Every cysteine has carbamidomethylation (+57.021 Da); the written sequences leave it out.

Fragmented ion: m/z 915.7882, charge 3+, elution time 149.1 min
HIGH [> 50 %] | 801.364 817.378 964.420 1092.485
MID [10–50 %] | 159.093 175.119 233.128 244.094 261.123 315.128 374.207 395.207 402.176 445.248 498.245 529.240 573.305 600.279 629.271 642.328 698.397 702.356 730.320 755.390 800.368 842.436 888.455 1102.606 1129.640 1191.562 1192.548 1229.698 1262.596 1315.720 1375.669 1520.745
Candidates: {"AGDWVAISGAAGGLGSLAVQYATAM(diox)GYR": "40%"}
Precursor neutral mass: 2744.343 Da
Ions assigned: [(1092.485, "y9"), (964.420, "y8"), (801.364, "y7"), (730.320, "y6"), (1262.596, "y11"), (1191.562, "y10"), (175.119, "y1"), (600.279, "b6"), (529.240, "b5"), (244.094, "b3"), (159.093, "W immonium"), (629.271, "y5"), (1375.669, "y12"), (395.207, "y3")]

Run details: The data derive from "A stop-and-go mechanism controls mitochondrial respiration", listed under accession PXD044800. The sample was sourced from Saccharomyces cerevisiae. The sample: material: mitochondria. The digestion used trypsin. Recorded on Orbitrap Exploris 480.